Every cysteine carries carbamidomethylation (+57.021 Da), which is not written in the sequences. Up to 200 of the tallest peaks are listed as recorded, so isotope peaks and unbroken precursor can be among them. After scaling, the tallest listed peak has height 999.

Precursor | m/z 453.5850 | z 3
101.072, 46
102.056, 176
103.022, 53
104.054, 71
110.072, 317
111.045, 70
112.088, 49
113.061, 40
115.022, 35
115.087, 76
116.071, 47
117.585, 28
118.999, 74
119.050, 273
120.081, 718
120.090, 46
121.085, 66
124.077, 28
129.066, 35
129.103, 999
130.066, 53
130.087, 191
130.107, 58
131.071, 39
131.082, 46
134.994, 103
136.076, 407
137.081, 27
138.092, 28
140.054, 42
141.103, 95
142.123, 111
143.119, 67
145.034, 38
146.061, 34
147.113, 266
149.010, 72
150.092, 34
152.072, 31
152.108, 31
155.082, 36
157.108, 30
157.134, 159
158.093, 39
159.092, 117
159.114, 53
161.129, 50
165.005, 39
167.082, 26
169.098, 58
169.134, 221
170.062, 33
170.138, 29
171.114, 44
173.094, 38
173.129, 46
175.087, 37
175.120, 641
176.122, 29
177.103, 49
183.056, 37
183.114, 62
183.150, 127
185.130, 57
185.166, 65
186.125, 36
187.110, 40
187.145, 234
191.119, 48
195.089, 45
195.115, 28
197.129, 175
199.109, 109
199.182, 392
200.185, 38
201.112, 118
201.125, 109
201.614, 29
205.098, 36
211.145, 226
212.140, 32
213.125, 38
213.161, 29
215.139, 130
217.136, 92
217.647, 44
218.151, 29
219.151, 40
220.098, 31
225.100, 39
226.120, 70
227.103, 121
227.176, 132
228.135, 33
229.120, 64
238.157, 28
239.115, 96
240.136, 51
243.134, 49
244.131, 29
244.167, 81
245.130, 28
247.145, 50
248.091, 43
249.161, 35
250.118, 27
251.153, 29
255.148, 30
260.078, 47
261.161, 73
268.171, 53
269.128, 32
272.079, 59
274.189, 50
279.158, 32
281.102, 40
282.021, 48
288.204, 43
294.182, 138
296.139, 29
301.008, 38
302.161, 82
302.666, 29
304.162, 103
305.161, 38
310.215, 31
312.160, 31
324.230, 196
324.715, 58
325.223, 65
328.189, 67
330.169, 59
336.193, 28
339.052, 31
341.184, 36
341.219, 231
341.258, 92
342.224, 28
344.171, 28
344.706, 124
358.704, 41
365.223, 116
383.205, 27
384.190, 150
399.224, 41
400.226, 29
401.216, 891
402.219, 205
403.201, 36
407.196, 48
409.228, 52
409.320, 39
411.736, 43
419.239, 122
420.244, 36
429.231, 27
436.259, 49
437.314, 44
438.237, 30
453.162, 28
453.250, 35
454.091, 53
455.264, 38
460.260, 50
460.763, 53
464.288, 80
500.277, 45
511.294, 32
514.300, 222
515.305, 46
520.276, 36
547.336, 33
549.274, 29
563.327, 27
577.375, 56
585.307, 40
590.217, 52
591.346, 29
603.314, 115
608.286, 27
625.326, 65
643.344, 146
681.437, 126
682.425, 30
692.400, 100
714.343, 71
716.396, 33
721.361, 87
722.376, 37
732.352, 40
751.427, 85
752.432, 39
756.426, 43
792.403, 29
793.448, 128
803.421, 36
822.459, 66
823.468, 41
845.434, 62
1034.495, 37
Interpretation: PVKYDIEIPER, secure, 99%
Modified residues: none
Chemical formula: C62H99N15O19
Calculated monoisotopic mass: 1357.7242 Da
Explained intensity: 26%
Backbone bonds with an ion: 8 of 10
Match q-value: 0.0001
Order not fixed by the main ion series: P1-V2, Y4-D5
Annotation:
m/z 175.120: y1+
m/z 304.162: y2+
m/z 401.216: y3+
m/z 201.112: y3++
m/z 514.300: y4+
m/z 643.344: y5+
m/z 756.426: y6+
m/z 197.129: b2+
m/z 325.223: b3+
m/z 603.314: b5+
m/z 302.161: b5++
m/z 716.396: b6+
m/z 358.704: b6++
m/z 157.108: y1-H2O+
m/z 158.093: y1-NH3+
m/z 383.205: y3-H2O+
m/z 384.190: y3-NH3+
m/z 585.307: b5-H2O+
m/z 169.134: a2+
m/z 407.196: int. KYD
m/z 520.276: int. KYDI
m/z 102.056: immonium E
m/z 112.088: immonium R-NH3
m/z 136.076: immonium Y
m/z 137.081: immonium Y 13C
m/z 170.138: a2+ 13C
m/z 176.122: y1+ 13C
m/z 201.614: y3++ 13C
m/z 302.666: b5++ 13C
m/z 402.219: y3+ 13C
m/z 515.305: y4+ 13C

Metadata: Organisms in this study: Candidatus Kuenenia stuttgartensis and Candidatus Brocadia sapporoensis. Conditions of this sample: material: enrichment culture biomass. The peptides come from proteins digested with trypsin. The spectra come from Q Exactive, and fragmentation was by HCD.